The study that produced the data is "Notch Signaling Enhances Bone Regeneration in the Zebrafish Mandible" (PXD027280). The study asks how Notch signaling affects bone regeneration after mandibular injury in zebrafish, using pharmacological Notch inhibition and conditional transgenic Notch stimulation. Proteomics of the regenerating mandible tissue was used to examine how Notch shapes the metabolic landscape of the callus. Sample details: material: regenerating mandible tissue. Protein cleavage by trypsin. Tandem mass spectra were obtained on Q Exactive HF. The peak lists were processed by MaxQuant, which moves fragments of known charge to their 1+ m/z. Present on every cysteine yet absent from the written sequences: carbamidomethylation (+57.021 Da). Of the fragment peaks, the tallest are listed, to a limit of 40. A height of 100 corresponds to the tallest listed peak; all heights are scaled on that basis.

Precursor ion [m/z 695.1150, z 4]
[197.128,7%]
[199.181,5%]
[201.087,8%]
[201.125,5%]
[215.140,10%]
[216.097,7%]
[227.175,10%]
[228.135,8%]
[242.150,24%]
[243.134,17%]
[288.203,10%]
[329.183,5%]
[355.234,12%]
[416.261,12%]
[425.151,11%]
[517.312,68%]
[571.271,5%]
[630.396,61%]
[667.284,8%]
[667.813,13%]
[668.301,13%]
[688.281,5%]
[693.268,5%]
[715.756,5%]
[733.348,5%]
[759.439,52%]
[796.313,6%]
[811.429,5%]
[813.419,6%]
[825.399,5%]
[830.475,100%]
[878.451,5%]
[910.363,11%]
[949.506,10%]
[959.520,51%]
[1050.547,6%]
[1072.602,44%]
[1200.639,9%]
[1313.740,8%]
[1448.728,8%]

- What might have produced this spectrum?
  YNM(ox)EIENLNTIILQLEAELTQLR
Match confidence: 0.99

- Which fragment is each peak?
  288.203 y2
416.261 y3
517.312 y4
630.396 y5
759.439 y6
830.475 y7
959.520 y8
1072.602 y9
1313.740 y11
425.151 b3
667.284 b5
796.313 b6
910.363 b7
197.128 internal TI-H2O
199.181 internal II-CO
201.087 internal EA
215.140 internal TI
216.097 internal NT
227.175 internal II
228.135 internal NL
242.150 internal LQ
243.134 internal EI
329.183 internal LNT
355.234 internal ILQ

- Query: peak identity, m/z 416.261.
  m/z 416.261 is labelled y3, which refers to the last 3 residues (QLR), charge 1+.